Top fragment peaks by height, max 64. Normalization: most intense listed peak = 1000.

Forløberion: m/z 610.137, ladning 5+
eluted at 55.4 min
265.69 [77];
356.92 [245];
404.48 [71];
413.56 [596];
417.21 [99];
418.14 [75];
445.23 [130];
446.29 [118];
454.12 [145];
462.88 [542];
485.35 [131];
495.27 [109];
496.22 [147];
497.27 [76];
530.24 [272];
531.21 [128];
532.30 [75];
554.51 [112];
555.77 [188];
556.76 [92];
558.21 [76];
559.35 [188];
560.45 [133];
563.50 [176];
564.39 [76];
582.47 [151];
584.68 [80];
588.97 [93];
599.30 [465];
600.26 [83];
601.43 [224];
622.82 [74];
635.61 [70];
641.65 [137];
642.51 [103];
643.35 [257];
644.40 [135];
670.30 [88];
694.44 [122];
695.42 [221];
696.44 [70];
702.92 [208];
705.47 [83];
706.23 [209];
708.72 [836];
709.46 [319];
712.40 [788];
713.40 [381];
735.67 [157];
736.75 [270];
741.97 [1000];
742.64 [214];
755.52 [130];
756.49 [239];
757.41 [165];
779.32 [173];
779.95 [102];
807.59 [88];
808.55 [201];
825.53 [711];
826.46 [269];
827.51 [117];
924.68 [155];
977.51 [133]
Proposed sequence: LGASGVNLLVNSGTVAGQSVDHLHVHVIPR [90%]
Modifications: none; Theoretical neutral mass: 3045.6472 Da; Explained intensity: 37%; Bond coverage: 5 of 29; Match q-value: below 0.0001; Protein match: HIT family protein (H641_02453, U1FDS3); Precursor neutral mass: 3045.649 Da
Fragment matches:
- 462.88: b10^2
- 485.35: b6
- 599.30: b7
- 600.26: b7+i
- 694.44: b8-H2O
- 695.42: b8-NH3
- 696.44: b8-NH3+i
- 708.72: y20^3
- 712.40: b8
- 713.40: b8+i
- 779.32: y22^3
- 808.55: b9-NH3
- 825.53: b9
- 826.46: b9+i

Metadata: The sample was obtained from Cutibacterium granulosum DSM 20700. The digesting enzyme was trypsin. Acquisition: CID on Orbitrap Fusion Lumos. Expect fragment mass errors of up to 0.5 m/z.